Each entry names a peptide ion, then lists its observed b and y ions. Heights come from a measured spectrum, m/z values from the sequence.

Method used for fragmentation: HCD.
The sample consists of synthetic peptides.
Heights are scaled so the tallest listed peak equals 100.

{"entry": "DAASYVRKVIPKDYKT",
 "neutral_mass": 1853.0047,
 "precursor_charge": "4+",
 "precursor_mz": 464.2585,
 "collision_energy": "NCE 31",
 "peaks": {"556.654": [100, "y(14)^3"],"187.071": [75, "b(2)"],"532.975": [58, "y(13)^3"],"751.398": [44, "y(6)"],"376.203": [38, "y(6)^2"],"120.066": [29, "y(1)"],"411.224": [19, "y(3)"],"503.964": [10, "y(12)^3"],"526.251": [10, "y(4)"],"755.443": [10, "y(12)^2"],"798.959": [10, "y(13)^2"],"248.160": [8, "y(2)"],"258.108": [6, "b(3)"],"580.333": [6, "y(15)^3"],"654.346": [6, "y(5)"],"673.911": [6, "y(11)^2"],"432.745": [4, "y(7)^2"],"449.610": [4, "y(11)^3"],"864.483": [4, "y(7)"],"664.888": [2, "b(12)^2"]}}

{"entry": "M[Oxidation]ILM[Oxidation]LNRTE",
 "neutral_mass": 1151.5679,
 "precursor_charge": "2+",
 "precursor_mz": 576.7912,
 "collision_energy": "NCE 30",
 "peaks": {"892.456": [100, "y(7)"],"779.372": [66, "y(6)"],"261.127": [61, "b(2)"],"632.336": [49, "y(5)"],"374.211": [48, "b(3)"],"519.252": [39, "y(4)"],"446.731": [18, "y(7)^2"],"405.209": [15, "y(3)"],"521.246": [12, "b(4)"],"148.060": [11, "y(1)"],"249.108": [9, "y(2)"],"503.273": [8, "y(8)^2"],"452.741": [7, "b(7)^2"],"1005.540": [7, "y(8)"],"904.474": [4, "b(7)"],"390.189": [3, "y(6)^2"],"634.330": [3, "b(5)"]}}

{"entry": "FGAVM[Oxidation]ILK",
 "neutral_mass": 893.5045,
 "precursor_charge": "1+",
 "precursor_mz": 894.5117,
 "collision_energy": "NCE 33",
 "peaks": {"276.134": [100, "b(3)"],"522.238": [99, "b(5)"],"635.322": [63, "b(6)"],"520.316": [52, "y(4)"],"373.281": [47, "y(3)"],"260.197": [39, "y(2)"],"205.097": [26, "b(2)"],"147.113": [23, "y(1)"],"619.385": [17, "y(5)"],"748.406": [10, "b(7)"],"690.422": [9, "y(6)"]}}

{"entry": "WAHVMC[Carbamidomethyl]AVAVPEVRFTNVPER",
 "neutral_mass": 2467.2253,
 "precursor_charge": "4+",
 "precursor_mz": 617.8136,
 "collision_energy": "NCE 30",
 "peaks": {"672.357": [100, "y(11)^2"],"757.410": [43, "y(13)^2"],"559.309": [15, "y(9)^2"],"856.359": [13, "b(7)"],"448.574": [12, "y(11)^3"],"721.891": [11, "y(12)^2"],"1026.465": [9, "b(9)"],"806.944": [7, "y(14)^2"],"428.683": [5, "b(7)^2"],"955.428": [5, "b(8)"],"401.214": [4, "y(3)"],"478.217": [4, "b(8)^2"],"175.119": [3, "y(1)"],"494.251": [3, "b(4)"],"785.322": [3, "b(6)"],"393.165": [2, "b(6)^2"],"513.736": [2, "b(9)^2"],"625.292": [2, "b(5)"],"842.462": [2, "y(15)^2"],"395.183": [1, "b(3)"]}}

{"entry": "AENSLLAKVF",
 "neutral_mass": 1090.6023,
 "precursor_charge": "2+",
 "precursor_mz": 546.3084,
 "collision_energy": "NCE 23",
 "peaks": {"577.371": [100, "y(5)"],"166.086": [80, "y(1)"],"926.531": [65, "b(9)"],"464.287": [64, "y(4)"],"891.530": [48, "y(8)"],"201.087": [45, "b(2)"],"265.155": [40, "y(2)"],"393.250": [39, "y(3)"],"690.455": [36, "y(6)"],"515.246": [32, "b(5)"],"827.462": [30, "b(8)"],"777.487": [25, "y(7)"],"628.330": [24, "b(6)"],"699.367": [24, "b(7)"],"463.769": [21, "b(9)^2"],"402.162": [20, "b(4)"],"446.269": [20, "y(8)^2"],"315.130": [17, "b(3)"],"414.235": [13, "b(8)^2"],"510.790": [5, "y(9)^2"]}}

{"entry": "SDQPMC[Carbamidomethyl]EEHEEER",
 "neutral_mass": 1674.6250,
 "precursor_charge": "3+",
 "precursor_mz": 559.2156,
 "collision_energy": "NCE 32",
 "peaks": {"673.261": [100, "y(10)^2"],"624.735": [31, "y(9)^2"],"203.066": [30, "b(2)"],"1117.422": [25, "y(8)"],"559.218": [24, "b(5)"],"304.162": [19, "y(2)"],"699.306": [19, "y(5)"],"562.247": [14, "y(4)"],"957.391": [14, "y(7)"],"175.119": [13, "y(1)"],"828.348": [12, "y(6)"],"331.125": [9, "b(3)"],"433.204": [9, "y(3)"],"1248.462": [9, "y(9)"],"350.156": [6, "y(5)^2"],"479.199": [4, "y(7)^2"]}}

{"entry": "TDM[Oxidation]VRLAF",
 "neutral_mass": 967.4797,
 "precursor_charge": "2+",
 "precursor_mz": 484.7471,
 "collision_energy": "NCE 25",
 "peaks": {"166.086": [100, "y(1)"],"752.412": [21, "y(6)"],"803.408": [19, "b(7)"],"402.208": [14, "b(7)^2"],"605.377": [13, "y(5)"],"217.082": [11, "b(2)"],"506.309": [11, "y(4)"],"732.371": [8, "b(6)"],"237.123": [7, "y(2)"],"364.117": [6, "b(3)"],"366.689": [6, "b(6)^2"],"867.439": [6, "y(7)"],"619.287": [5, "b(5)"],"376.710": [4, "y(6)^2"],"434.223": [3, "y(7)^2"]}}

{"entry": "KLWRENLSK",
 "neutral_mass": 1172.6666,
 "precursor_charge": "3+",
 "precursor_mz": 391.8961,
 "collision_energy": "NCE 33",
 "peaks": {"523.293": [100, "y(8)^2"],"147.113": [90, "y(1)"],"234.145": [82, "y(2)"],"466.751": [74, "y(7)^2"],"932.495": [23, "y(7)"],"514.288": [21, "b(8)^2"],"746.416": [21, "y(6)"],"827.452": [18, "b(6)"],"414.230": [13, "b(6)^2"],"347.229": [8, "y(3)"],"590.314": [8, "y(5)"],"242.186": [5, "b(2)"],"373.711": [5, "y(6)^2"],"461.272": [5, "y(4)"]}}

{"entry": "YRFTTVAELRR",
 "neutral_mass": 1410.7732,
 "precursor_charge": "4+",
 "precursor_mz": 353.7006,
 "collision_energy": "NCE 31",
 "peaks": {"322.696": [100, "y(5)^2"],"372.230": [86, "y(6)^2"],"222.656": [45, "y(3)^2"],"422.754": [45, "y(7)^2"],"175.119": [41, "y(1)"],"320.172": [37, "b(2)"],"467.240": [12, "b(3)"],"568.288": [12, "b(4)"],"644.384": [10, "y(5)"],"287.177": [9, "y(4)^2"],"473.277": [8, "y(8)^2"],"416.911": [7, "y(10)^3"],"444.304": [7, "y(3)"],"669.336": [6, "b(5)"],"573.347": [4, "y(4)"],"546.812": [3, "y(9)^2"]}}

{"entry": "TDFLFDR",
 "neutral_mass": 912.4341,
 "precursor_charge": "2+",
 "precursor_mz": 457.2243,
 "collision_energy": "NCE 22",
 "peaks": {"550.298": [100, "y(4)"],"437.214": [70, "y(3)"],"697.367": [39, "y(5)"],"217.082": [30, "b(2)"],"364.150": [30, "b(3)"],"812.394": [30, "y(6)"],"406.701": [10, "y(6)^2"],"290.146": [9, "y(2)"],"175.119": [8, "y(1)"],"477.234": [7, "b(4)"],"349.187": [6, "y(5)^2"]}}